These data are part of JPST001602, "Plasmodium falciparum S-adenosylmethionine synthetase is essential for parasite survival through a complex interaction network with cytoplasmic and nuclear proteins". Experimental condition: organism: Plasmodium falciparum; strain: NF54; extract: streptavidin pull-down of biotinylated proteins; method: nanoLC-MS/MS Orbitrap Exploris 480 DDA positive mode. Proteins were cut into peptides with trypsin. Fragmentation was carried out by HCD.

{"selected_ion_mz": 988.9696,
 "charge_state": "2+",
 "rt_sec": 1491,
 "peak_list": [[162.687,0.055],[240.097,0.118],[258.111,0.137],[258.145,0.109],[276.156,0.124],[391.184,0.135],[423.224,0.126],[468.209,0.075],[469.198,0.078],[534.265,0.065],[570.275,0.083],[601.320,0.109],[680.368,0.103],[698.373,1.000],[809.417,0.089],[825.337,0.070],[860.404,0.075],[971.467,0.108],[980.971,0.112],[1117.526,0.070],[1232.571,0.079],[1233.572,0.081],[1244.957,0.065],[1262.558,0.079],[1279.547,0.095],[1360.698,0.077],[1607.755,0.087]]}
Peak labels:
276.16 y2 +EK
391.18 y3 +D
601.32 y5 +PL
698.37 y6 +P
1232.57 y11
1360.70 y12 +K
860.40 y15++ +LDM
258.11 b2 +EQ
1279.55 b11
258.15 y2-H2O
680.37 y6-H2O
809.42 y7-NH3
971.47 y8-H2O
240.10 b2-H2O
468.21 b4-H2O
469.20 b4-NH3
1262.56 b11-NH3
423.22 int PPLD
1233.57 y11 13C
Peptide call: EQLDMKDAGYQPPLDEK (prob. 90%)
Modified residues: none
Formula: C85H133N21O31S
Theoretical neutral mass: 1975.9197 Da
Intensity explained: 82%
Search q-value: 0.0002
Precursor neutral mass: 1975.925 Da
Residues the ladder does not order: E1-Q2, L3-M5, D7-Q11, P13-L14, E16-K17